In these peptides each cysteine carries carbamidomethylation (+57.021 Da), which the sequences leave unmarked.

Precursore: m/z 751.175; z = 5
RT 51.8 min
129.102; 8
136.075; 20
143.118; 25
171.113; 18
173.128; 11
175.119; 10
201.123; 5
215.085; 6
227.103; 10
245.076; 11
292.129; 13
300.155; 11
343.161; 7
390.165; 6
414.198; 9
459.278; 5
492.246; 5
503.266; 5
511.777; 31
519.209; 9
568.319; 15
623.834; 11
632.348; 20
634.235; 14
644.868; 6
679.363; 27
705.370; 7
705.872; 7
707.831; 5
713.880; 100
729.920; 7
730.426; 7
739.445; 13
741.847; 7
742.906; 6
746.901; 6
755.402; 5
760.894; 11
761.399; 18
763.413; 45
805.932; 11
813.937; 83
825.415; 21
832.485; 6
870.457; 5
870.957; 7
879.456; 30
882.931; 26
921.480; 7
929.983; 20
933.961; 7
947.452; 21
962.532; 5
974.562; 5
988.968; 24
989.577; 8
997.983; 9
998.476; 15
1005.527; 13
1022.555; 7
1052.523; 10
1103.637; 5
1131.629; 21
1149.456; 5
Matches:
* GIELAVRPHSAPEYEDETMTVYQIPIHSEQRR (near certain)
Share of listed intensity explained: 85%; Cleavages seen: 18 of 31; Precursor neutral mass: 3750.839 Da; Stretches of unproven order: G1-I2, L4-R7, P8-A11, P12-E13, P25-E29, Q30-R31
Fragment matches: y1 = 175.12; y3 = 459.28; y8 = 1022.56; y8 2+ = 511.78; y9 2+ = 568.32; y10 2+ = 632.35; y11 2+ = 713.88; y12 2+ = 763.41; y13 2+ = 813.94; y14 2+ = 879.46; y15 2+ = 929.98; b2 = 171.11; b3 = 300.16; b7 = 739.45; b11 = 1131.63; b13 2+ = 679.36; b14 2+ = 760.89; b15 2+ = 825.42; b16 2+ = 882.93; b17 2+ = 947.45; b18 2+ = 997.98; y8-NH3 = 1005.53; y8-NH3 2+ = 503.27; y10-NH3 2+ = 623.83; y11-NH3 2+ = 705.37; y14-H2O 2+ = 870.46; b18-H2O 2+ = 988.97; a2 = 143.12; a11 = 1103.64; int. TV-CO = 173.13; int. TV = 201.12; int. PE = 227.10; int. ED = 245.08; int. YQ = 292.13; int. PEY = 390.17; int. TVYQ = 492.25; int. PEYE = 519.21; int. PEYED = 634.24; imm(Y) = 136.08; y11-NH3 2+ 13C = 705.87; b14 2+ 13C = 761.40; y14-H2O 2+ 13C = 870.96; b18 2+ 13C = 998.48

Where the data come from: Biological source: Homo sapiens. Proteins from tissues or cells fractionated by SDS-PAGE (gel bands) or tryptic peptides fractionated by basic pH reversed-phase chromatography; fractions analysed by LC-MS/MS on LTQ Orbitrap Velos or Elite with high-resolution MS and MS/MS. The sample: clinical group: histologically normal; time: fetal; material: ovary; extract: basic reversed-phase peptide fractionation; method: basic reversed-phase fractionation, LTQ Orbitrap Elite; fraction: 24. Peptides were produced with trypsin as the protease. Fragmentation method: HCD.